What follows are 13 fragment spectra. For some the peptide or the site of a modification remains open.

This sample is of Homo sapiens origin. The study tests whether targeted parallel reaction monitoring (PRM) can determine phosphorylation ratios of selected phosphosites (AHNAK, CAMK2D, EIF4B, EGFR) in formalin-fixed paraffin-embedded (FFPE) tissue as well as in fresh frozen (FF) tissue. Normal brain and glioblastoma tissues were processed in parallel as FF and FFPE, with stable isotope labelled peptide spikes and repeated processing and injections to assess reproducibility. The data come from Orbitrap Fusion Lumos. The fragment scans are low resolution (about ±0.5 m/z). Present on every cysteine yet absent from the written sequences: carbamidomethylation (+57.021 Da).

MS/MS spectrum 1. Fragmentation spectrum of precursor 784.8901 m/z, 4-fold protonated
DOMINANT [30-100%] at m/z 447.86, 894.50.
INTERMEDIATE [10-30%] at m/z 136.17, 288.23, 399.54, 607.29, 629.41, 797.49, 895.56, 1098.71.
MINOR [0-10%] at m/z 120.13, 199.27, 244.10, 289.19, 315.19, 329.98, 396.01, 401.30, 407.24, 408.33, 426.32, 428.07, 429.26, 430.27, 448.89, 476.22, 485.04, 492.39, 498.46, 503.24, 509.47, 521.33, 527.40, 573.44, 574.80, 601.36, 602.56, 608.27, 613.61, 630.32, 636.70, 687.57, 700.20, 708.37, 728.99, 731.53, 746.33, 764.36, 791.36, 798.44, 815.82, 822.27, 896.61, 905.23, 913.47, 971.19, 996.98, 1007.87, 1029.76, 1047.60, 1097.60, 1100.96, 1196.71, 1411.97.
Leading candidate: unidentified

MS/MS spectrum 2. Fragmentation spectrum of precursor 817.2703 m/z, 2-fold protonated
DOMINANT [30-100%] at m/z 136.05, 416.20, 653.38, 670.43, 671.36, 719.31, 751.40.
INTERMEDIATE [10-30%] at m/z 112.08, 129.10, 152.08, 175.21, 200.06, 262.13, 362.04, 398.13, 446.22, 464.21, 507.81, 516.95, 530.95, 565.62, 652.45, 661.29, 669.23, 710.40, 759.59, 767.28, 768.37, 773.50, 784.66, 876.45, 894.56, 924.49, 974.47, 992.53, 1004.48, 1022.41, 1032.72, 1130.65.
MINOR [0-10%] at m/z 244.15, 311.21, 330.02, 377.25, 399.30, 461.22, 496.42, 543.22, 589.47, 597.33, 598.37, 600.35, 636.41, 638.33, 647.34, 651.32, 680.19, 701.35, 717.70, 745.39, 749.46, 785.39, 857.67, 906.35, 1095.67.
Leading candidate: SGYS[Phospho]S[Phospho]PGSPGT[Phospho]PGSR [0.35]; or SGYSS[Phospho]PGS[Phospho]PGT[Phospho]PGSR [0.25]; or SGYS[Phospho]SPGS[Phospho]PGT[Phospho]PGSR [0.20]; or S[Phospho]GYSS[Phospho]PGSPGT[Phospho]PGSR [0.05]
The peaks do not settle the modification site.
Protein match: Microtubule-associated protein tau (MAPT, P10636)
Labelled peaks, assuming the first: y1 175.21; y2 262.13; y4 416.20; y5 597.33; y7 751.40; y10 992.53; y13++ 745.39; y2-H2O 244.15; y6-H2O 636.41; y7-H3PO4 653.38; y10-H3PO4 894.56; y10-H2O 974.47; b4-H3PO4 377.25; b8-H3PO4 785.39; imm(Y) 136.05

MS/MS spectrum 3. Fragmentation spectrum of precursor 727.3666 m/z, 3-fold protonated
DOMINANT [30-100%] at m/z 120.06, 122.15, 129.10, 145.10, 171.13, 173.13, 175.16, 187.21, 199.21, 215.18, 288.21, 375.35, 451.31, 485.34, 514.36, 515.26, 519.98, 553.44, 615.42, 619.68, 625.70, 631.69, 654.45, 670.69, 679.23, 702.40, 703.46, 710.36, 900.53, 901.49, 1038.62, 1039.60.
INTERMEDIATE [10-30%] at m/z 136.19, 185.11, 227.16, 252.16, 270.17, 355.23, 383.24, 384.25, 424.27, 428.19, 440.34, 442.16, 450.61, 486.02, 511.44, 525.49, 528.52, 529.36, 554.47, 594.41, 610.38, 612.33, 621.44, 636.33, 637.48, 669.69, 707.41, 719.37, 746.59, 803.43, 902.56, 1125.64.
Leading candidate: TAPTALGITLSSS[Phospho]PTSTPELR [0.75]; or TAPTALGITLSS[Phospho]SPTSTPELR [0.10]; or TAPTALGITLS[Phospho]SSPTSTPELR [0.10]
The peaks do not settle the modification site.
Protein match: Multiple PDZ domain protein (MPDZ, O75970)
Labelled peaks, assuming the first: y1 175.16; y2 288.21; y4 514.36; y5 615.42; y6 702.40; y7 803.43; y8 900.53; y11++ 621.44; b2 173.13; b3 270.17; b5 442.16; b7 612.33; y13-H2O++ 719.37; b3-H2O 252.16; b5-H2O 424.27; b7-H2O 594.41; b8-H2O 707.41; a2 145.10; y4 iso1 515.26; y6 iso1 703.46; y8 iso1 901.49

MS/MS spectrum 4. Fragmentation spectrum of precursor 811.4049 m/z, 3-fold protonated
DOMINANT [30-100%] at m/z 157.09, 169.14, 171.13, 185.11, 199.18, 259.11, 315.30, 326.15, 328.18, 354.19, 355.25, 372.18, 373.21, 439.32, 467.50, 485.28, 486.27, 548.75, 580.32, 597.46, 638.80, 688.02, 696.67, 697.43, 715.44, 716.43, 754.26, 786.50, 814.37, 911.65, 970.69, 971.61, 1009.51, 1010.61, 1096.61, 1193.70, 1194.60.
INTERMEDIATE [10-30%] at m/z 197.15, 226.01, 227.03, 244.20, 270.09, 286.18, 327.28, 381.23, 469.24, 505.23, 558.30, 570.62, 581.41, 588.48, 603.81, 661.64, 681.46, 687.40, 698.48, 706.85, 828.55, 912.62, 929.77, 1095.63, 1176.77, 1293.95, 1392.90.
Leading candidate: EEIILTEAAAPTPSPVPSFS[Phospho]PAK [0.85]; or EEIILTEAAAPTPSPVPS[Phospho]FSPAK [0.10]
The peaks do not settle the modification site.
Mods: phosphorylation on S20; Protein match: Transcription factor RFX4 (RFX4, Q33E94)
Labelled peaks, assuming the first: y3 315.30; y9 1009.51; y9++ 505.23; y10 1096.61; y11 1193.70; y11++ 597.46; y13++ 696.67; b2 259.11; b3 372.18; b4 485.28; b7 828.55; b9 970.69; y7-H3PO4 715.44; y9-H3PO4 911.65; y11-H3PO4 1095.63; y11-H2O++ 588.48; y13-H2O++ 687.40; b3-H2O 354.19; b6-H2O 681.46; b20-H3PO4++ 1010.61; b9 iso1 971.61

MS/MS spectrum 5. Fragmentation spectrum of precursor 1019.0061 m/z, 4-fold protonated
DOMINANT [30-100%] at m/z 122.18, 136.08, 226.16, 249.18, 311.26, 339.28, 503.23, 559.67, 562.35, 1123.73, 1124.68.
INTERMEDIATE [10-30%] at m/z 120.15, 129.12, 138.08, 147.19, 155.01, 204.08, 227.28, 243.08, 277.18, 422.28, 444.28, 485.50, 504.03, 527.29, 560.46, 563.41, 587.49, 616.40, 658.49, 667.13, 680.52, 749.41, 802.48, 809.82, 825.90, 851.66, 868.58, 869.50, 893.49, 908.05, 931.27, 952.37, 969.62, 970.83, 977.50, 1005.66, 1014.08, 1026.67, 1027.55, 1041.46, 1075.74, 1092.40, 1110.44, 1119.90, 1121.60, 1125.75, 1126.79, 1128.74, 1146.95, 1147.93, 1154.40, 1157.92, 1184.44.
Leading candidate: unidentified

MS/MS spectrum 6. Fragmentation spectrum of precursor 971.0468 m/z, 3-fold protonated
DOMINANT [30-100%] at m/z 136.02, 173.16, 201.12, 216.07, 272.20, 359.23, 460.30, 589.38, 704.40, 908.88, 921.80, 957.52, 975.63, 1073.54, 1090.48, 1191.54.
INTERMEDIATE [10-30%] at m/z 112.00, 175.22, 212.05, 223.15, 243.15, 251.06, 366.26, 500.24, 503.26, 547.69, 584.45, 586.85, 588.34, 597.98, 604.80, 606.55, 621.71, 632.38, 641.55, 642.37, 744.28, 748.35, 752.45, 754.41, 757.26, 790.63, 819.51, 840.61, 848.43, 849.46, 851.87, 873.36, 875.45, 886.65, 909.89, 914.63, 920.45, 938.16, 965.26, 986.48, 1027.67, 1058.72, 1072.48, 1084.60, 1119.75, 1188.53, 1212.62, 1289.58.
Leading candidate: none found

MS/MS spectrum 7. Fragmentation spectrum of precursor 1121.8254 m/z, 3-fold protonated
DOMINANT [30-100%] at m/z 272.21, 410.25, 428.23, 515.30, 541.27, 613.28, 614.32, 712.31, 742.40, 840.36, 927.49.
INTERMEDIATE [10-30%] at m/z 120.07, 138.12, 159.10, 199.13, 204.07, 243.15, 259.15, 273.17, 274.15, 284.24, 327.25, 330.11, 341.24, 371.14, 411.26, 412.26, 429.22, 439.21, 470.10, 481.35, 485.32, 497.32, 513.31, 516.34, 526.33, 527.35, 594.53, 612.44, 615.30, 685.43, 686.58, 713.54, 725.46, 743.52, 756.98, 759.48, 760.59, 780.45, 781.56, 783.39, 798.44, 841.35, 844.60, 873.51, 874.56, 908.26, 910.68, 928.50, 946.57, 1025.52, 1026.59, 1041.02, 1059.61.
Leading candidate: unassigned

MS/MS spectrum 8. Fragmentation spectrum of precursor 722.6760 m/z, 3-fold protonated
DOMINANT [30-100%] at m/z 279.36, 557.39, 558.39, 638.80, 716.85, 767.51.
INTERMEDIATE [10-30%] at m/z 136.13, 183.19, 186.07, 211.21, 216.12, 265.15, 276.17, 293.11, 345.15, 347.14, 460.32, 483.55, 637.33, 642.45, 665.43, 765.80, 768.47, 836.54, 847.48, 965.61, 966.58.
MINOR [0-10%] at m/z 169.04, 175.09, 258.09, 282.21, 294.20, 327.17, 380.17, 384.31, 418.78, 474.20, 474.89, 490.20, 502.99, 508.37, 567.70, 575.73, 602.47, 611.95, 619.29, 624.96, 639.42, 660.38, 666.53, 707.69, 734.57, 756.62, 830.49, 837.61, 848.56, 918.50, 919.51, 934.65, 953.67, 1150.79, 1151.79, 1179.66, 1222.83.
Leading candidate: YESQEPLAGQES[Phospho]PLPLATR [0.99]
Mods: phosphorylation on S12; Protein match: 182 kDa tankyrase-1-binding protein (TNKS1BP1, Q9C0C2)
Labelled peaks: y1 175.09; y2 276.17; y3 347.14; y4 460.32; y5 557.39; y5++ 279.36; y7 767.51; y7++ 384.31; y8 934.65; y11++ 624.96; y12++ 660.38; y14++ 765.80; b2 293.11; b3 380.17; b4 508.37; b5 637.33; b7 847.48; b8 918.50; y2-H2O 258.09; y8-H3PO4 836.54; y8-H3PO4++ 418.78; y9-H3PO4 965.61; y9-H3PO4++ 483.55; y11-H3PO4 1150.79; y11-H3PO4++ 575.73; b4-H2O 490.20; b5-H2O 619.29; a2 265.15; imm(Y) 136.13; y5 iso1 558.39; y8-H3PO4 iso1 837.61

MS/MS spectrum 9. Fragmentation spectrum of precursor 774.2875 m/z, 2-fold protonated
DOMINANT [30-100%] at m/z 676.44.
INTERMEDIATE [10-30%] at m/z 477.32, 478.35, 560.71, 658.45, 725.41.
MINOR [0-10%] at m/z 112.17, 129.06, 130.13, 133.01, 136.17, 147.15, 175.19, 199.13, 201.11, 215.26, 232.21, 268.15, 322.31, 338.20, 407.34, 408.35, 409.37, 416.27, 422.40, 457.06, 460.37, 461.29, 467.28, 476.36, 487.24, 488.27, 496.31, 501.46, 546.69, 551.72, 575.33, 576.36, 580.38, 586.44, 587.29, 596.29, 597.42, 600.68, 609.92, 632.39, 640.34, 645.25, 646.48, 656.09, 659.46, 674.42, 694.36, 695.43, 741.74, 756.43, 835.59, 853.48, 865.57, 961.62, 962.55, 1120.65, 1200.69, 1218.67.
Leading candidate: ISHELDS[Phospho]AS[Phospho]SEVN [0.75]; or ISHELDS[Phospho]ASS[Phospho]EVN [0.20]
The peaks do not settle the modification site.
Protein match: Osteopontin (SPP1, P10451)
Labelled peaks, assuming the first: y1 133.01; y2 232.21; b2 201.11; b3 338.20; b4 467.28; b5 580.38; y2-NH3 215.26; b8-H3PO4 835.59; b11-H3PO4 1218.67; b11-H3PO4++ 609.92; prec-H3PO4++ 725.41

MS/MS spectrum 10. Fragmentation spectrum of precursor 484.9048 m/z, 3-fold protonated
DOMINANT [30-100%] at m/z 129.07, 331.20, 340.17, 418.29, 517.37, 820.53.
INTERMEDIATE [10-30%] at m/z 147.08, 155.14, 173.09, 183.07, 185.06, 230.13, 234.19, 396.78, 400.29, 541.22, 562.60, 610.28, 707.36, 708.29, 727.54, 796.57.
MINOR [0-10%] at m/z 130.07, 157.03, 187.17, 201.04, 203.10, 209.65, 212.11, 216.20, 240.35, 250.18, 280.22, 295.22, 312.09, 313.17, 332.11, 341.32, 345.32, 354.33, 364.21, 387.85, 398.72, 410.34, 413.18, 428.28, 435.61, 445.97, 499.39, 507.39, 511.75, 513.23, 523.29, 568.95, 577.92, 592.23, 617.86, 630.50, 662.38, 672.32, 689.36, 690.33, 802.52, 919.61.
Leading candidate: EAETKS[Phospho]PLVSPSK [0.90]; or EAET[Phospho]KSPLVSPSK [0.10]
The peaks do not settle the modification site.
Mods: phosphorylation on S6; Protein match: Beta-adducin (ADD2, P35612)
Labelled peaks, assuming the first: y1 147.08; y2 234.19; y3 331.20; y4 418.29; y4++ 209.65; y5 517.37; y6 630.50; y7 727.54; y9++ 511.75; y10++ 562.60; y12++ 662.38; b2 201.04; b5++ 280.22; b11++ 610.28; y1-H2O 129.07; y4-H2O 400.29; y5-H2O 499.39; y8-H3PO4 796.57; y8-H3PO4++ 398.72; y11-H3PO4++ 577.92; b2-H2O 183.07; b3-H2O 312.09; b4-H2O 413.18; b5-H2O 541.22; a2 173.09; b10-H3PO4++ or y10-H3PO4++ 513.23

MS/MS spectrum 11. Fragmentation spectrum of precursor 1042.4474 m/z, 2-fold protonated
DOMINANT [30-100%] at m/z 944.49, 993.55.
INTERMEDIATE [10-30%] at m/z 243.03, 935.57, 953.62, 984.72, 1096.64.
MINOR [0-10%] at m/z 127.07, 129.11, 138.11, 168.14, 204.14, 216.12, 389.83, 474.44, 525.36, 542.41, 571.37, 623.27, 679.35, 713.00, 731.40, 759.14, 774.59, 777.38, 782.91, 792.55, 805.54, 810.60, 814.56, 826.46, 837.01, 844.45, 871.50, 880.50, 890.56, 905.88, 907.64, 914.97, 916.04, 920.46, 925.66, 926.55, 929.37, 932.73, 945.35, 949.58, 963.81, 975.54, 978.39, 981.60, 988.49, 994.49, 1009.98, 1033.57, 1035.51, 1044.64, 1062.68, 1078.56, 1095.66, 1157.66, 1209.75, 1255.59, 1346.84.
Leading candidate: SKEEQELHDIHS[Phospho]TRS[Phospho]K [0.45]; or SKEEQELHDIHS[Phospho]T[Phospho]RSK [0.40]; or SKEEQELHDIHST[Phospho]RS[Phospho]K [0.10]
The peaks do not settle the modification site.
Protein match: Neuronal membrane glycoprotein M6-a (GPM6A, P51674)
Labelled peaks, assuming the first: y4 571.37; y7 988.49; b4 474.44; b6 731.40; b7 844.45; b8 981.60; b9 1096.64; b10 1209.75; b11 1346.84; y6-H3PO4 777.38; y7-H3PO4 890.56; b7-H2O 826.46; b9-H2O 1078.56; b14-H3PO4++ 837.01; a8 953.62; prec-H3PO4++ 993.55; prec-H2O++ 1033.57

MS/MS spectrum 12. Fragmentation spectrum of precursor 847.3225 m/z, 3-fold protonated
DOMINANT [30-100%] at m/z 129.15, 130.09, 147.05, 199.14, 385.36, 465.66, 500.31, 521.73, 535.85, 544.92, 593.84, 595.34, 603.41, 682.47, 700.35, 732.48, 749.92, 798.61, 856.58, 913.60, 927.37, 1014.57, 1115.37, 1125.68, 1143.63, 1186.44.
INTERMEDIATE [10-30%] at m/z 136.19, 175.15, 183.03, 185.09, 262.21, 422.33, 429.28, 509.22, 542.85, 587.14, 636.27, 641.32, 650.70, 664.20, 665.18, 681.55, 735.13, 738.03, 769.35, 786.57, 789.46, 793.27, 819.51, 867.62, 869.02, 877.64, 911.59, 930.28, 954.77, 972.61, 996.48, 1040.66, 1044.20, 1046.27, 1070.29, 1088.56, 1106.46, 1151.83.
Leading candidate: HS[Phospho]SQTS[Phospho]EES[Phospho]AIETGSSSSTFIK [0.40]; or HSS[Phospho]QTS[Phospho]EES[Phospho]AIETGSSSSTFIK [0.25]; or HS[Phospho]SQT[Phospho]SEES[Phospho]AIETGSSSSTFIK [0.10]; or HSSQT[Phospho]S[Phospho]EES[Phospho]AIETGSSSSTFIK [0.10]
The peaks do not settle the modification site.
Protein match: Platelet-derived growth factor receptor alpha (PDGFRA, P16234)
Labelled peaks, assuming the first: y1 147.05; y5 595.34; y6 682.47; y7 769.35; y7++ 385.36; y8 856.58; y9 913.60; y10 1014.57; y11 1143.63; b8 1046.27; b16++ 930.28; y1-H2O 129.15; y10-H2O 996.48; y17-H3PO4++ 911.59; b4-H3PO4 422.33; b5-H3PO4++ 262.21; b9-H3PO4 1115.37; b10-H3PO4 1186.44; b10-H3PO4++ 593.84

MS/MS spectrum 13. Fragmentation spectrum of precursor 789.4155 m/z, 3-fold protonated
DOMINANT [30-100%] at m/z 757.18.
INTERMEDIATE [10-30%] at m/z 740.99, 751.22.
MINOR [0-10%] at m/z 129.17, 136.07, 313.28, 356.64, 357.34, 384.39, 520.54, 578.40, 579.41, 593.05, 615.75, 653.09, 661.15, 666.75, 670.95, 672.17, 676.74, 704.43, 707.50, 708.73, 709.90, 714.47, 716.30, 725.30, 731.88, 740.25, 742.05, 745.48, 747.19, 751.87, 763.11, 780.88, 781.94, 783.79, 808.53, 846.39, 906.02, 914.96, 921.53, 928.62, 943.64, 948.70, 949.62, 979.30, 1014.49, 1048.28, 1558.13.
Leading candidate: KLAAGHELQPLAIVDQRPSS[Phospho]R [0.50]; or KLAAGHELQPLAIVDQRPS[Phospho]SR [0.50]
The peaks do not settle the modification site.
Protein match: Gap junction alpha-1 protein (GJA1, P17302)
Labelled peaks, assuming the first: y20+++ 747.19; b12++ 615.75; y6-H3PO4++ 356.64; y14-H3PO4++ 781.94; y15-H3PO4++ 846.39; y16-H3PO4++ 914.96; y19-H3PO4++ 1014.49; y19-H3PO4+++ 676.74; y20-H2O+++ 740.99; prec-H3PO4+++ 757.18